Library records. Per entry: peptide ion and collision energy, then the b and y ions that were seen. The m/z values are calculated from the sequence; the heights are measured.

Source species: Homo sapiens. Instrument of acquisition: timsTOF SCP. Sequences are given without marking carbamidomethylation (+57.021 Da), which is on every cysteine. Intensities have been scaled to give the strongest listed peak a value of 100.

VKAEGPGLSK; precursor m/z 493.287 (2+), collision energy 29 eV
228.171 14 b2+
234.145 14 y2+
299.208 12 b3+
347.229 11 y3+
404.250 12 y4+
428.250 22 b4+
485.272 29 b5+
501.303 28 y5+
558.325 43 y6+
639.346 8 b7+
687.367 48 y7+
752.430 18 b8+
758.404 100 y8+
839.462 10 b9+
886.499 19 y9+

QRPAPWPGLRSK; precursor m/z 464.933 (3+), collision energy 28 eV
275.658 56 b5++
329.206 69 y6++
417.224 35 b7++
453.257 28 b4+
503.330 16 y4+
550.310 22 b5+
560.352 44 y5+
657.404 100 y6+
736.389 23 b6+
843.484 29 y7+

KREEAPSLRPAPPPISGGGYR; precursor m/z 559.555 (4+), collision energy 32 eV
509.247 51 y5+
534.301 63 b9++
596.279 36 y6+
618.346 100 b11++
666.873 42 b12++
709.363 52 y7+
719.402 46 y14++
806.416 72 y8+

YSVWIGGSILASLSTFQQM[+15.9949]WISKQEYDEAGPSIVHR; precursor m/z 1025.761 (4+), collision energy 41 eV
350.171 71 b3+
411.246 100 y3+
536.250 88 b4+
649.334 80 b5+
836.474 46 y8+
1145.550 44 y19++
1209.579 44 y20++

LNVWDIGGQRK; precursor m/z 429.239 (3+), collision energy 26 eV
228.134 57 b2+
273.161 100 y5++
327.203 27 b3+
329.703 53 y6++
431.272 53 y3+
480.257 72 y8++
488.294 33 y4+
529.791 64 y9++
545.315 40 y5+
586.812 87 y10++
628.309 40 b5+
658.399 88 y6+
773.426 67 y7+
959.506 39 y8+